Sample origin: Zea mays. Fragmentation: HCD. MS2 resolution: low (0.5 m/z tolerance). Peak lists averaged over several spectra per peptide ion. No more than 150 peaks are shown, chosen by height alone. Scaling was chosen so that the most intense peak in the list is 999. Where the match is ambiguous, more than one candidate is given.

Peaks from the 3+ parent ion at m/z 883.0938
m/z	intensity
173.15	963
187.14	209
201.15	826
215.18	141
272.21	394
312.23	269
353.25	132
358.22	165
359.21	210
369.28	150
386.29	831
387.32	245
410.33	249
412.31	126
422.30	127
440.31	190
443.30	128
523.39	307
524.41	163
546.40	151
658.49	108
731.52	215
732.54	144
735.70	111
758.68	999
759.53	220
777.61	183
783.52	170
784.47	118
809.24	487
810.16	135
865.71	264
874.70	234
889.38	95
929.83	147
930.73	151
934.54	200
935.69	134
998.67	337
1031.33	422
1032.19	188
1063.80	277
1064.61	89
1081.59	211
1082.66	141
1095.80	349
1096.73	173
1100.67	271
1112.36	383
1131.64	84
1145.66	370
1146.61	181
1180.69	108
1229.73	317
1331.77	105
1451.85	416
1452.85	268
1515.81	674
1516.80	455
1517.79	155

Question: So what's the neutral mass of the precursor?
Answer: 2646.260 Da, i.e. (m/z − 1.00728) × 3.

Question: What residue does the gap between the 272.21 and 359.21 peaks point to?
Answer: The peaks are 87.00 apart, matching serine (S) with residue mass 87.03.

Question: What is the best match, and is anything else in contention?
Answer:
1. SLASVESDELTPSSVFSQLM(ox)HPGGR (99%)

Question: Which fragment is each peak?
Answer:
758.68 y14++
173.15 a2
386.29 y4
201.15 b2
1515.81 y14
809.24 y15++
1516.80 y14 isotope
1031.33 y19++
272.21 b3
1145.66 y10
1095.80 y20++
998.67 y9
1229.73 b12
523.39 y5
865.71 y16++
387.32 y4 isotope
359.21 b4
440.31 b5-H2O
1146.61 y10 isotope
783.52 y7
369.28 y4-NH3
929.83 y17++
215.18 y2-NH3
1331.77 y12
1131.64 b21++

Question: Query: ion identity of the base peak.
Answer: For m/z 758.68, the assignment is y14++: the last 14 residues (PSSVFSQLMHPGGR), charge 2+.

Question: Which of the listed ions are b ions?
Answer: b2, b3, b4, b12 and b21.